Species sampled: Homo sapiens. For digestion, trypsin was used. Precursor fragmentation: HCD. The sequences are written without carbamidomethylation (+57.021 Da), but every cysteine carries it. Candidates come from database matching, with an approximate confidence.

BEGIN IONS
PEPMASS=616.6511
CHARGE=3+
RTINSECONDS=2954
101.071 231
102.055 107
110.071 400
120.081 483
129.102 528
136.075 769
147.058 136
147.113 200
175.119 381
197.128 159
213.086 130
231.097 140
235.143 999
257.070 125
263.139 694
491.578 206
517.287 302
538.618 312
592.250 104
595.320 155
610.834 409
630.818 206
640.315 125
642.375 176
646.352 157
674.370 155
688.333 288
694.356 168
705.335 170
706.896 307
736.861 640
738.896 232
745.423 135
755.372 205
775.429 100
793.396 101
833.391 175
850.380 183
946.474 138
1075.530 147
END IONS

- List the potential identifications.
  1. YVLPDGKEIQLCQER (0.99)

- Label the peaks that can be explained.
  imm. Q = 101.071, imm. E = 102.055, imm. Y = 136.075, y1+ = 175.119, internal-PD = 213.086, a2+ = 235.143, b2+ = 263.139, y12+++ = 491.578, y4+ = 592.250, y10++ = 630.818, y11++ = 688.333, y5+ = 705.335, y12++ = 736.861, y13++ = 793.396, y6+ = 833.391, y7+ = 946.474